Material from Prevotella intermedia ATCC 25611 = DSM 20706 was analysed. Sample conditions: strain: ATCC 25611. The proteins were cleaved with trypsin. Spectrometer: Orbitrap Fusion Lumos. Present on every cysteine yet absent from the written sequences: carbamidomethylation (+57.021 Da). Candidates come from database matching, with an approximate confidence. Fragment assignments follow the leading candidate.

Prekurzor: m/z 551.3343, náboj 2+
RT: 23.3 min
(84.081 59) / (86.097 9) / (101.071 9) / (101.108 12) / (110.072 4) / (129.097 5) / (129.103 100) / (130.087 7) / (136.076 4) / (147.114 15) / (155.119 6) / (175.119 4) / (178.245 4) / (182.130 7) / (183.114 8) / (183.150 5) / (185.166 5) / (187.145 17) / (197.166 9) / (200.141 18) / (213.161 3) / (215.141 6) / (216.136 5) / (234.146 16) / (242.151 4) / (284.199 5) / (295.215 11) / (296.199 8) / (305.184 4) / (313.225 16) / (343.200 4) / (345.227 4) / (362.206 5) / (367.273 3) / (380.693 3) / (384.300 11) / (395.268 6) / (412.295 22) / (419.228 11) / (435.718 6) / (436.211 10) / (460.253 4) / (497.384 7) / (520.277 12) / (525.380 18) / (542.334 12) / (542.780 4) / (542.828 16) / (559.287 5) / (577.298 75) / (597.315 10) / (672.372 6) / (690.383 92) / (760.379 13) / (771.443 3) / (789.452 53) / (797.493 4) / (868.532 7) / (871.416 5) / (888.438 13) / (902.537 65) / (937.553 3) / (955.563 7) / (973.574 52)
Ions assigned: 147.11 y1; 234.15 y2; 305.18 y3; 362.21 y4; 419.23 y5; 520.28 y6; 577.30 y7; 690.38 y8; 789.45 y9; 902.54 y10; 973.57 y11; 200.14 b2; 313.23 b3; 412.30 b4; 525.38 b5; 797.49 b9; 868.53 b10; 955.56 b11; 129.10 y1-H2O; 130.09 y1-NH3; 216.14 y2-H2O; 559.29 y7-H2O; 672.37 y8-H2O; 771.44 y9-H2O; 182.13 b2-H2O; 183.11 b2-NH3; 295.22 b3-H2O; 296.20 b3-NH3; 395.27 b4-NH3; 937.55 b11-H2O; 101.11 a1; 384.30 a4; 497.38 a5; 542.33 parent-H2O^2+; 542.83 parent-NH3^2+; 185.17 int(LV-CO); 213.16 int(LV); 284.20 int(ALV); 84.08 Imm-K-NH3; 86.10 Imm-L/I
Putative IDs:
* KALVLGTGGASK (confidence 0.99)
Molecular formula: C48H88N14O15 | Calculated monoisotopic mass: 1100.6554 Da | Bond coverage: 11 of 11 | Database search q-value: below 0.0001 | Order not shown by the fragments: none
Probable second peptide in the scan: TLQYHDVAR, 2+, precursor 551.78. Ions: 175.12 y1; 215.14 b2; 343.20 b3; 345.23 y3; 460.25 y4; 597.32 y5; 760.38 y6; 888.44 y7